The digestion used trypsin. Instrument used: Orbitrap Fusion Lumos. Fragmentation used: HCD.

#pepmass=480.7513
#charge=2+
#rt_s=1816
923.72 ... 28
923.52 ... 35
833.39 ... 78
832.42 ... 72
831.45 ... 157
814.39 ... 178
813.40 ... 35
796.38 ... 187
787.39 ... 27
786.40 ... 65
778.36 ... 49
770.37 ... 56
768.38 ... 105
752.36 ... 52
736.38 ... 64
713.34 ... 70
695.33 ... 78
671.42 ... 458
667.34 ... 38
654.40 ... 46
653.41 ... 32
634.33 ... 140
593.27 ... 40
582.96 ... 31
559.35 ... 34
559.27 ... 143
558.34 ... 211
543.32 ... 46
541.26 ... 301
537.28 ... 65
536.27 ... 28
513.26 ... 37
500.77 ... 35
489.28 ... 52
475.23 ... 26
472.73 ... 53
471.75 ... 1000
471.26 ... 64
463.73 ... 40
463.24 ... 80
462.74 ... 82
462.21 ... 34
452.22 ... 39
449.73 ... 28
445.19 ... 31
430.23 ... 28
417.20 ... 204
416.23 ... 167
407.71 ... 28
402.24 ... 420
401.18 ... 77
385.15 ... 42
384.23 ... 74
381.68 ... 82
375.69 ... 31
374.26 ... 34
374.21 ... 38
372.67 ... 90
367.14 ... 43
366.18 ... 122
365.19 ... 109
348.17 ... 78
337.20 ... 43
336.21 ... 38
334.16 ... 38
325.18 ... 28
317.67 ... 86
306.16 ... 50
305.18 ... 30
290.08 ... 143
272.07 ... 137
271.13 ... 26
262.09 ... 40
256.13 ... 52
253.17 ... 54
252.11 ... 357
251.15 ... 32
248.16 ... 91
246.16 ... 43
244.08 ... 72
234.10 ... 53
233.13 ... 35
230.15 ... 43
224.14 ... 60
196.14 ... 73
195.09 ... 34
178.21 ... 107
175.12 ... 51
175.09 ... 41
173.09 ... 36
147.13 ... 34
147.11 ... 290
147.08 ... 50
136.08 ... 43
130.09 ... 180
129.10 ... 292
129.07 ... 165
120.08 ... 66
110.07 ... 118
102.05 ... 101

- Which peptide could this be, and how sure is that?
  EC[+57.0215]LRPGTK - 0.99

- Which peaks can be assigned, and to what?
  102.05 -> a1; 129.10 -> y1-H2O; 130.09 -> y1-NH3; 147.11 -> y1; 230.15 -> y2-H2O; 248.16 -> y2; 256.13 -> internal PGT; 262.09 -> a2; 271.13 -> b4-H2O(2+); 272.07 -> b2-H2O; 290.08 -> b2; 305.18 -> y3; 336.21 -> y6(2+); 348.17 -> b6-H2O(2+); 384.23 -> y4-H2O; 385.15 -> b3-H2O; 402.24 -> y4; 407.71 -> y7-NH3(2+); 416.23 -> y7(2+); 471.75 -> parent-H2O(2+); 541.26 -> b4-H2O; 558.34 -> y5; 559.27 -> b4; 653.41 -> y6-H2O; 654.40 -> y6-NH3; 671.42 -> y6; 695.33 -> b6-H2O; 713.34 -> b6; 786.40 -> a7; 796.38 -> b7-H2O; 814.39 -> b7; 831.45 -> y7

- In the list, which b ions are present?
  b2, b4, b6 and b7.

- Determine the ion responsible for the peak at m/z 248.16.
  The peak at m/z 248.16 is assigned to y2, which represents the last 2 residues (TK), charge 1+.

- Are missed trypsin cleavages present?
  None present.